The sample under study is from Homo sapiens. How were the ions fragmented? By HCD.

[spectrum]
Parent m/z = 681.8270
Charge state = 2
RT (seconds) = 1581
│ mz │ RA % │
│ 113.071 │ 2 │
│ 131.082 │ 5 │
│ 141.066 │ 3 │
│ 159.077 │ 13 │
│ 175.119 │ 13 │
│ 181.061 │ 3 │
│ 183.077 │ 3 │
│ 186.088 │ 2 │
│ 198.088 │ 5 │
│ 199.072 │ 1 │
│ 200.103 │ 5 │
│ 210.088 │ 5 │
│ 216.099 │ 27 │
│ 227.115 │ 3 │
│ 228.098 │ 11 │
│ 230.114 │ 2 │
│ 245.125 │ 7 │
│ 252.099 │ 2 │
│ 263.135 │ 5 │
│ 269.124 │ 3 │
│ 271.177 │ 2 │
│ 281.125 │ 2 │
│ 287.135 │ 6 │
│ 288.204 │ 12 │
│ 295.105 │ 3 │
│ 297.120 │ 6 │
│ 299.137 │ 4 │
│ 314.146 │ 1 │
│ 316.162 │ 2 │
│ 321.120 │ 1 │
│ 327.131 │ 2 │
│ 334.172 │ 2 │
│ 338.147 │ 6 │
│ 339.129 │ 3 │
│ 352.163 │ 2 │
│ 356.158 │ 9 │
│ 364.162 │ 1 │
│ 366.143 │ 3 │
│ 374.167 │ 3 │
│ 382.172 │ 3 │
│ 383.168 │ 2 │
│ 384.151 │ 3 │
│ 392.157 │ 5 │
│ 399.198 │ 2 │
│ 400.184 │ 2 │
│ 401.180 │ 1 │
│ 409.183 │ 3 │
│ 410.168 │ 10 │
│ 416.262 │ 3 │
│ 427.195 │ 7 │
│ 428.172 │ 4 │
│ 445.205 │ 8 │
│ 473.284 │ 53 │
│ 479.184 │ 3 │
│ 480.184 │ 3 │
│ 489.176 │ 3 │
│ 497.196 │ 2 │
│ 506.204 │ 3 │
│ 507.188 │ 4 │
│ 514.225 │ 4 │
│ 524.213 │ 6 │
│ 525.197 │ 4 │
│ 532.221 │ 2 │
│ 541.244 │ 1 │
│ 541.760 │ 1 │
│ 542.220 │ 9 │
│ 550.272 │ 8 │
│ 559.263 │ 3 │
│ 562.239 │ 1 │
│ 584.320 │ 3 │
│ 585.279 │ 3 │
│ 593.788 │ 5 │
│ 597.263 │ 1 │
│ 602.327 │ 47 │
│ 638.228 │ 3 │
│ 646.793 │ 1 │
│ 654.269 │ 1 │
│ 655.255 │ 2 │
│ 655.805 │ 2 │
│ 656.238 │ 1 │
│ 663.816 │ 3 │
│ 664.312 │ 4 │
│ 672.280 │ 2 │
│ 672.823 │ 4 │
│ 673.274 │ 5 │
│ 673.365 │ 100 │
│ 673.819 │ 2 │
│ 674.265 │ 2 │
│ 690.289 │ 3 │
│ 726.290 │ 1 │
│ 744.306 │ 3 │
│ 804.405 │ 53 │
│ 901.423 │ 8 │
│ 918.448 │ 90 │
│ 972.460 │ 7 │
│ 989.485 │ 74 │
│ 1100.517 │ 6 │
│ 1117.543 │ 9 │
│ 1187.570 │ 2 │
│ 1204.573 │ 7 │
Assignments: {"175.119": "y1", "288.204": "y2", "416.262": "y3", "473.284": "y4", "602.327": "y5", "673.365": "y6", "804.405": "y7", "918.448": "y8", "989.485": "y9", "1117.543": "y10", "1204.573": "y11", "159.077": "b2", "374.167": "b4", "445.205": "b5", "690.289": "b7", "271.177": "y2-NH3", "584.320": "y5-H2O", "901.423": "y8-NH3", "972.460": "y9-NH3", "1100.517": "y10-NH3", "550.272": "y10-H2O^2", "593.788": "y11-H2O^2", "141.066": "b2-H2O", "228.098": "b3-H2O", "356.158": "b4-H2O", "427.195": "b5-H2O", "542.220": "b6-NH3", "672.280": "b7-H2O", "744.306": "b8-NH3", "131.082": "a2", "672.823": "p-H2O^2", "186.088": "internal AN", "198.088": "internal SQ-H2O", "200.103": "internal QA", "216.099": "internal SQ", "269.124": "internal SQA-H2O", "287.135": "internal SQA", "314.146": "internal QAN", "401.180": "internal SQAN"}
First choice: GTSQANMAEGQLR (secure)
PTMs: none
Chemical formula: C53H91N19O21S
Mass error: +2.7 ppm
Backbone bonds with an ion: 11 of 12
Source protein: Glutamyl-tRNA(Gln) amidotransferase subunit B, mitochondrial (GATB, O75879)
Organism: Homo sapiens
Precursor neutral mass: 1361.639 Da
Order not shown by the fragments: G1-T2